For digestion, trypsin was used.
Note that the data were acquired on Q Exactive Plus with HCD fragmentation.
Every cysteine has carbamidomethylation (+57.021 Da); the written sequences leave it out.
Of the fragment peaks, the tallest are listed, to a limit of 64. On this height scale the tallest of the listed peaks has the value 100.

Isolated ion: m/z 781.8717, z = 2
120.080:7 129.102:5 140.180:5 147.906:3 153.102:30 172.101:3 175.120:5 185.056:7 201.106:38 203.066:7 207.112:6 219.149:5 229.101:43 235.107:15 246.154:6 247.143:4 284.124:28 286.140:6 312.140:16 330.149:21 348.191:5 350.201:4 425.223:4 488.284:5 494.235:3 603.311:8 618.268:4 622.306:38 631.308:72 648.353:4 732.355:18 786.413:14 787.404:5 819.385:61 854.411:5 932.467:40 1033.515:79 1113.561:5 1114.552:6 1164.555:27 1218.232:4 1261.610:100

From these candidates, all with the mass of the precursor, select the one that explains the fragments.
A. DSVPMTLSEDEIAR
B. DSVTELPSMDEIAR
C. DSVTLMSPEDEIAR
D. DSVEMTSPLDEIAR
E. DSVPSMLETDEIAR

DSVPMTLSEDEIAR, choice A.

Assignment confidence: 0.99
Identified fragments:
* 175.120 = y1
* 246.154 = y2
* 488.284 = y4
* 603.311 = y5
* 732.355 = y6
* 819.385 = y7
* 932.467 = y8
* 1033.515 = y9
* 1164.555 = y10
* 1261.610 = y11
* 631.308 = y11++
* 203.066 = b2
* 622.306 = y11-H2O++
* 185.056 = b2-H2O
* 284.124 = b3-H2O
* 201.106 = int PM-CO
* 229.101 = int PM
* 312.140 = int PMT-H2O
* 330.149 = int PMT